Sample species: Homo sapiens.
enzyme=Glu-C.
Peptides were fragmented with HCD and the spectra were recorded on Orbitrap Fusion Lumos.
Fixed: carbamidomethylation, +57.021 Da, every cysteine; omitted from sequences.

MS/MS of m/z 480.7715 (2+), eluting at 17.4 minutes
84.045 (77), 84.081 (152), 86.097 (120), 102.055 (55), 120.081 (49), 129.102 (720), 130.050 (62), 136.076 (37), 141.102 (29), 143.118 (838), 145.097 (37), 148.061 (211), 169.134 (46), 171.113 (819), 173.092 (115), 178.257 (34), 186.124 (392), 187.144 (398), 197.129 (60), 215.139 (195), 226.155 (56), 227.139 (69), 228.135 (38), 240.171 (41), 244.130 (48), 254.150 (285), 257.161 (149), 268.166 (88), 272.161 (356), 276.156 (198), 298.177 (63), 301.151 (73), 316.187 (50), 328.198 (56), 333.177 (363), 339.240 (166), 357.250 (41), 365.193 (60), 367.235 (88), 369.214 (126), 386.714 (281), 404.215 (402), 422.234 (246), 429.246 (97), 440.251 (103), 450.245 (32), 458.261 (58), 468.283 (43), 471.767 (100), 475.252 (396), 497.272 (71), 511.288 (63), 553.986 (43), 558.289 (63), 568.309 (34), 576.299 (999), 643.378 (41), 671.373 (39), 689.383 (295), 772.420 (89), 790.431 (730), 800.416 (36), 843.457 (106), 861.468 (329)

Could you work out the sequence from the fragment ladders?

Precursor at m/z 480.7715 and 2+, hence neutral mass 959.528 Da.

y-ion series, C-terminus onward, starting at 19.018 (water plus a proton):
y1 148.061: +129.043 = E
y2 276.156: +128.095 = K
y3 333.177: +57.021 = G
y4 404.215: +71.038 = A
y5 475.252: +71.037 = A
y6 576.299: +101.047 = T
y7 689.383: +113.084 = L/I
y8 790.431: +101.048 = T
y9 861.468: +71.037 = A
MH+ - last y ion: 99.07 = V

b ions: N-terminus first, starting mass one proton (1.007):
b2 171.113: +170.106 = a gap, perhaps A + V, or G + L/I
b3 272.161: +101.048 = T

The peptide VATLTAAGKE is the match, with a theoretical mass of 959.529 Da. Caveat: nothing in these steps tells L from I.

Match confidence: 99%
What each peak is: 84.045: imm(E-H2O); 84.081: imm(K-NH3); 86.097: imm(L/I); 102.055: imm(E); 130.050: y1-H2O; 143.118: a2; 145.097: internal-AT-CO; 148.061: y1; 171.113: b2; 173.092: internal-AT; 186.124: internal-GK; 187.144: internal-TL-CO; 197.129: internal-TL-H2O; 215.139: internal-TL; 244.130: internal-TAA; 254.150: b3-H2O; 257.161: internal-AGK; 272.161: b3; 276.156: y2; 298.177: internal-TLT-H2O; 301.151: internal-TAAG; 316.187: internal-TLT; 328.198: internal-AAGK; 333.177: y3; 367.235: b4-H2O; 386.714: y8-H2O(2+); 404.215: y4; 422.234: y9-H2O(2+); 468.283: b5-H2O; 471.767: prec-H2O(2+); 475.252: y5; 558.289: y6-H2O; 576.299: y6; 671.373: y7-H2O; 689.383: y7; 772.420: y8-H2O; 790.431: y8; 843.457: y9-H2O; 861.468: y9